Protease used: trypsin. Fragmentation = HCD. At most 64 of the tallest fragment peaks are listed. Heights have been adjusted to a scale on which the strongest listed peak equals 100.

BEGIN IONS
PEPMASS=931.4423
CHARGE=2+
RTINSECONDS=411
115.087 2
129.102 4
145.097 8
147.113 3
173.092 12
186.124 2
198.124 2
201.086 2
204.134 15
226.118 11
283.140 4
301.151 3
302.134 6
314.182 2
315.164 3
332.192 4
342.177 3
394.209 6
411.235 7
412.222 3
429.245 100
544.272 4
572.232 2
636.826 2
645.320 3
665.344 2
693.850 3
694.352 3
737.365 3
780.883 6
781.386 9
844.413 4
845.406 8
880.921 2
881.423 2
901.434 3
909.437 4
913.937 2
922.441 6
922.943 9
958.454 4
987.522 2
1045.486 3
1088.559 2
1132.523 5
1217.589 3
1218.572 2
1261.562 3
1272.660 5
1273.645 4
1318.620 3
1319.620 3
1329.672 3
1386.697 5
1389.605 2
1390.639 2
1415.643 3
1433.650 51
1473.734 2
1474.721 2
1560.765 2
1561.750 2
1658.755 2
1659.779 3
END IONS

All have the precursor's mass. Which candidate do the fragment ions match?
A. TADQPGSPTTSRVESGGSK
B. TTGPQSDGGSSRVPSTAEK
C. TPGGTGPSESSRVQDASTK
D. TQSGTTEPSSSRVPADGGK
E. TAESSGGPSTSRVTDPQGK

The answer is E.

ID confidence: 0.90
Marked peaks: y1+ (147.113), y2+ (204.134), y3+ (332.192), y4+ (429.245), y5+ (544.272), y6+ (645.320), y9+ (987.522), y10+ (1088.559), y12+ (1272.660), y12++ (636.826), y13+ (1329.672), y13++ (665.344), y14+ (1386.697), y14++ (693.850), y15+ (1473.734), y15++ (737.365), y16+ (1560.765), y16++ (780.883), y17++ (845.406), y18++ (880.921), b2+ (173.092), b3+ (302.134), b14+ (1318.620), b15+ (1433.650), b17+ (1658.755), y1-H2O+ (129.102), y2-H2O+ (186.124), y3-H2O+ (314.182), y3-NH3+ (315.164), y4-H2O+ (411.235), y4-NH3+ (412.222), b7-H2O+ (572.232), b15-H2O+ (1415.643), a2+ (145.097), p-H2O++ (922.441), p-NH3++ (922.943), int. PQ-CO (198.124), int. AE (201.086), int. PQ (226.118), int. PQG (283.140), y14++ iso1 (694.352), y16++ iso1 (781.386), y18++ iso1 (881.423), b14+ iso1 (1319.620)